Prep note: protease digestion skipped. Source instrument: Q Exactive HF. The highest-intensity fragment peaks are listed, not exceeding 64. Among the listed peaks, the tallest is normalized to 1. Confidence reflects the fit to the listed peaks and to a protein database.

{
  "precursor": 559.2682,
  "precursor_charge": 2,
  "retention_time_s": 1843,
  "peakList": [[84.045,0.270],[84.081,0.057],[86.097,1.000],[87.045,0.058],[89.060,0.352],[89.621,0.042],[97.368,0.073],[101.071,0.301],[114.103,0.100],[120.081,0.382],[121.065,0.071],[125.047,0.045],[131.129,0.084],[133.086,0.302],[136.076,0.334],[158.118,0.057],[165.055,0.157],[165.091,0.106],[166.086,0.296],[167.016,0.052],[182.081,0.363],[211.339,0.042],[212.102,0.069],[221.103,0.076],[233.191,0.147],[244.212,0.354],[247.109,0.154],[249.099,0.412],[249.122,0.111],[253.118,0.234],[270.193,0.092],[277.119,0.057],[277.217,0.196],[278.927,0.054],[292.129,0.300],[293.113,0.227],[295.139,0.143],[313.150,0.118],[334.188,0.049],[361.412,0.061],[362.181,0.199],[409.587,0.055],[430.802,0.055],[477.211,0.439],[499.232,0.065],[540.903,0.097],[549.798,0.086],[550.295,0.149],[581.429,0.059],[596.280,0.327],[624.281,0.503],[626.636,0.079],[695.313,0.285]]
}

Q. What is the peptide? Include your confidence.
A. [-17.0265]-QHIDFAIQY, 99%

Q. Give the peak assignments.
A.
a1	84.045
imm L/I	86.097
imm Q	101.071
imm F	120.081
imm Y	136.076
y1	182.081
a2	221.103
b2	249.099
y2-H2O	292.129
y2-NH3	293.113
a3	334.188
b3	362.181
b4	477.211
a5	596.280
b5	624.281
b6	695.313

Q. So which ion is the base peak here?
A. m/z: 86.097 | Ion: imm L/I | Description: the immonium ion of leucine or isoleucine

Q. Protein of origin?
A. GPN-loop GTPase 3 (GPN3, Q9UHW5), residues 246 to 254.

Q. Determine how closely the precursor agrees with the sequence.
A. The m/z calculates to 559.2693, so the error is -1.9 ppm.

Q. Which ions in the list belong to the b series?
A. b2, b3, b4, b5 and b6.